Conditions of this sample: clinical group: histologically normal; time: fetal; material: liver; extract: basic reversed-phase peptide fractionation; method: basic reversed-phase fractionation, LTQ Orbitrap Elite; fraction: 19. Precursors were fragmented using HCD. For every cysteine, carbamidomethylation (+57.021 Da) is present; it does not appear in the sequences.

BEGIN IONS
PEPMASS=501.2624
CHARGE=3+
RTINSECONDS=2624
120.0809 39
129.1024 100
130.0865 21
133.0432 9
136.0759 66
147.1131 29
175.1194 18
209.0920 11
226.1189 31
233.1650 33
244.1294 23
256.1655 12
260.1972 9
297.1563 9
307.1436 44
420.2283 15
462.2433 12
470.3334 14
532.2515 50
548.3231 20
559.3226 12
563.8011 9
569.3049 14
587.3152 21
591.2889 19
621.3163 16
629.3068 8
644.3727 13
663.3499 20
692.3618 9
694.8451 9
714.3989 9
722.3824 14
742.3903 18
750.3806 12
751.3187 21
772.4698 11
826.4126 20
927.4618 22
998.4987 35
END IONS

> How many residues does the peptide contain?
It contains 12 residues.

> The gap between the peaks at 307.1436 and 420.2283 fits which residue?
The peaks are 113.0847 apart, matching leucine or isoleucine (L/I) with residue mass 113.0841.

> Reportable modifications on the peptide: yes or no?
The answer is no.

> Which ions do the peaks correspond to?
147.1131 -> y1+ +K | 307.1436 -> y2+ +C | 420.2283 -> y3+ +L | 548.3231 -> y4+ +K | 663.3499 -> y5+ +D | 826.4126 -> y6+ +Y | 927.4618 -> y7+ +T | 998.4987 -> y8+ +A | 563.8011 -> y9++ +K | 621.3163 -> y10++ +D | 694.8451 -> y11++ +F | 129.1024 -> y1-H2O+ | 130.0865 -> y1-NH3+ | 244.1294 -> b4-NH3++ | 233.1650 -> a2+ | 120.0809 -> F immonium | 133.0432 -> C(cam) immonium | 136.0759 -> Y immonium

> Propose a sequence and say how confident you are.
LFDKATYDKLCK
Match confidence: near certain, 99%

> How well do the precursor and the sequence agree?
Theoretical m/z = 501.2622, thus error = +0.5 ppm.

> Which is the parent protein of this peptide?
Small ribosomal subunit protein eS25 (RPS25, P62851), residues 49 to 60.

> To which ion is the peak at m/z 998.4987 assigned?
Ion: y8+. m/z: 998.4987. Corresponds to the last 8 residues (ATYDKLCK), charge 1+.

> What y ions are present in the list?
y1, y2, y3, y4, y5, y6, y7, y8, y9, y10 and y11.